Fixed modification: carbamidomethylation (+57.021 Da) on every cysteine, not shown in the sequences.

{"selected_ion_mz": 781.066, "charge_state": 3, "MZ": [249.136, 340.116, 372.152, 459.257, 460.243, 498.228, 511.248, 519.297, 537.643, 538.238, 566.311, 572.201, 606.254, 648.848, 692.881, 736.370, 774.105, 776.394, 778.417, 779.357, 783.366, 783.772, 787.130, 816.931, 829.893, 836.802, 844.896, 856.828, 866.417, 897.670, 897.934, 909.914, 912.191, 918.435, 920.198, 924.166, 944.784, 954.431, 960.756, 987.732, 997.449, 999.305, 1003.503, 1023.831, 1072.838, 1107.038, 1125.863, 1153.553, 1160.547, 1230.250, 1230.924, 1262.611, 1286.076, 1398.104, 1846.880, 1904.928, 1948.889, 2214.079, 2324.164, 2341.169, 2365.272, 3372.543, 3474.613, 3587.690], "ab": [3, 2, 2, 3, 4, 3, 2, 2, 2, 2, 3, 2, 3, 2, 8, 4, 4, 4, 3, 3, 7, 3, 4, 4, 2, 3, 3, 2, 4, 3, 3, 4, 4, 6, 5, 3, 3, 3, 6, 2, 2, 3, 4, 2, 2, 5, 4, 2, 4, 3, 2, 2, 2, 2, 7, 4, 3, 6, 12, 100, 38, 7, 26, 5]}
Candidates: {"KPVVVFHAHDGPVYSMVSTDR": "about even", "LHDNVEAVFQEAAEVALSSRR": "less likely"}
More than one peptide fits the precursor and some of the fragments.
Measured neutral mass: 2340.176 Da
Peak identities for the first candidate: 909.91 = y16++ | 1107.04 = y20++ | 2341.17 = precursor

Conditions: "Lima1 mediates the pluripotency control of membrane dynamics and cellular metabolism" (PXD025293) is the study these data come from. Taxonomy: Mus musculus. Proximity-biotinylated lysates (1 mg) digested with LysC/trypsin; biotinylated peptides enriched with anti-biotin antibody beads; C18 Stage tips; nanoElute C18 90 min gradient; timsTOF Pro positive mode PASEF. Experimental condition: treatment: proximity-dependent biotinylation of Lima1 interactors; extract: anti-biotin antibody enrichment of biotinylated peptides. Digestion: trypsin. For these measurements the instrument was timsTOF Pro. Peaks come from MaxQuant's processed lists, in which most multiply charged fragments are given as 1+.